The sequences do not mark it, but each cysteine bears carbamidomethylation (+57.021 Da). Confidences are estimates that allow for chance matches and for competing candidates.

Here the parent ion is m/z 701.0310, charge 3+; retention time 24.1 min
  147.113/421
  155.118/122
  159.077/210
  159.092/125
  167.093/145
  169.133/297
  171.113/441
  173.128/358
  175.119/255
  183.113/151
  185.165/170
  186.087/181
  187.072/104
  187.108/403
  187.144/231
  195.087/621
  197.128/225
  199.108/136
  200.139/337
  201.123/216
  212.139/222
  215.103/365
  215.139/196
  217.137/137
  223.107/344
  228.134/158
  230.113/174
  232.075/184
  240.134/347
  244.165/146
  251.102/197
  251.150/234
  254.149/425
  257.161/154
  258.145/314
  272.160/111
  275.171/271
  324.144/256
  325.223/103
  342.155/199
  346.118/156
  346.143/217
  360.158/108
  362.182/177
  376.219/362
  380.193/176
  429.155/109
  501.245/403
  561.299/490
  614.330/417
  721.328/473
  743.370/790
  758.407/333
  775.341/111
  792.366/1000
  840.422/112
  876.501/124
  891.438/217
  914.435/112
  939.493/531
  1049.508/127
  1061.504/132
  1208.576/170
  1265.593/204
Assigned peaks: 147.113 [y1]; 223.107 [a2]; 251.102 [b2]; 254.149 [int(IGT-H2O)]; 257.161 [y2-H2O]; 258.145 [y2-NH3]; 272.160 [int(IGT)]; 275.171 [y2]; 346.118 [int(CGQ)]; 362.182 [int(HLE-H2O)]; 376.219 [y3]; 380.193 [int(HLE)]; 501.245 [b4]; 561.299 [y5]; 614.330 [b5]; 721.328 [y6]; 743.370 [b6]; 775.341 [y7-NH3]; 792.366 [y7]; 840.422 [b7]; 891.438 [y8]; 939.493 [b8]; 1049.508 [y10]
Candidate: SYIHLEPVIGTVACGQTQK (firm)
Mods: only the fixed ones | Chemical formula: C92H149N25O29S | Calculated mass: 2100.0674 Da | Precursor mass error: +1.8 ppm | Bond coverage: 14 of 18 | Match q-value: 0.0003 | Observed mass: 2100.071 Da
Likely interfering peptide: HGFFATYEAFGR (2+), giving 175.119 [y1]; 195.087 [b2]; 342.155 [b3]; 914.435 [y8]; 1061.504 [y9]; 1208.576 [y10]; 1265.593 [y11]

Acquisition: Proteins were cut into peptides with trypsin. Peptides were fragmented with HCD and the spectra were recorded on Q Exactive.